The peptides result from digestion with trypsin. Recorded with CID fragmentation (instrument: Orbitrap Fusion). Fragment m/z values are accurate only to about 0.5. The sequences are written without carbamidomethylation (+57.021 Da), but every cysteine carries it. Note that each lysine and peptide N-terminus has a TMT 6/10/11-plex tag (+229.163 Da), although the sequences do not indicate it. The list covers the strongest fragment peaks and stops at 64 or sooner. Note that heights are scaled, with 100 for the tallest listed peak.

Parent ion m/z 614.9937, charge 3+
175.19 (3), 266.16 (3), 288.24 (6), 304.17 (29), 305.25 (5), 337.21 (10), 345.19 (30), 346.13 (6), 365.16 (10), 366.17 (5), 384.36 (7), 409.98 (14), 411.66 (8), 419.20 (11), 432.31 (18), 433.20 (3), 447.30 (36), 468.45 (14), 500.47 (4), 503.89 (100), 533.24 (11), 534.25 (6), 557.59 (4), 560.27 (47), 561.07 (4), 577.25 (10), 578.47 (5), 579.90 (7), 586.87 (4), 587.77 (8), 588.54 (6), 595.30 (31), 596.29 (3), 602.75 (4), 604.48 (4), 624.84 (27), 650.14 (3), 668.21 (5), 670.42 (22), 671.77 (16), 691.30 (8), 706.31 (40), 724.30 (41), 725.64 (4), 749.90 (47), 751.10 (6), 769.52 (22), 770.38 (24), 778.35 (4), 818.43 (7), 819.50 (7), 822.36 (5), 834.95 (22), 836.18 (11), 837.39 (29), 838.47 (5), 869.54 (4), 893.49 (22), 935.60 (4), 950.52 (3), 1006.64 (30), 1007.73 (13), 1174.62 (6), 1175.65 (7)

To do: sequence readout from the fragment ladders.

Precursor record: m/z 614.9937 | charge 3+ | neutral mass 1841.959 Da.

y ladder (C-terminus first), start = water + proton (19.018):
y1 175.19: +156.17 = R
y2 288.24: +113.05 = L/I
y3 345.19: +56.95 = G
y4 432.31: +87.12 = S
y5 595.30: +162.99 = Y
y6 724.30: +129.00 = E
y7 837.39: +113.09 = L/I
y8 950.52: +113.13 = L/I
Whole peptide (MH+) minus the last y ion: 892.45 = residues not identified by this step

b series from the N-terminal end, starting value H+ (1.007):
b? 691.30: +690.29 = residues not identified by this step
b? 822.36: +131.06 = M
b? 893.49: +71.13 = A
b? 1006.64: +113.15 = L/I

Result: {690.29}MALLEYSGLR, incomplete where a mass is shown. Read L as L or I.

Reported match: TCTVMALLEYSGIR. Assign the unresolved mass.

(tmt)-TC(cam)TV accounts for the 690.29 gap (calc. 690.357).
Whole peptide: calculated 1841.958 Da, measured 1841.959.

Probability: 99%
Fragment assignments: 175.19 y_1; 288.24 y_2; 345.19 y_3; 411.66 b_5 2+; 419.20 y_7 2+; 432.31 y_4; 433.20 y_4 M+1; 447.30 b_6 2+; 503.89 b_7 2+; 560.27 b_8 2+; 577.25 y_5-H2O or y_10 2+; 595.30 y_5; 596.29 y_5 M+1; 624.84 b_9 2+; 691.30 b_4; 706.31 b_10 2+; 724.30 y_6; 749.90 b_11 2+; 769.52 b_12-H2O 2+; 778.35 b_12 2+; 822.36 b_5; 834.95 b_13 2+; 837.39 y_7; 838.47 y_7 M+1; 893.49 b_6; 950.52 y_8; 1006.64 b_7; 1007.73 b_7 M+1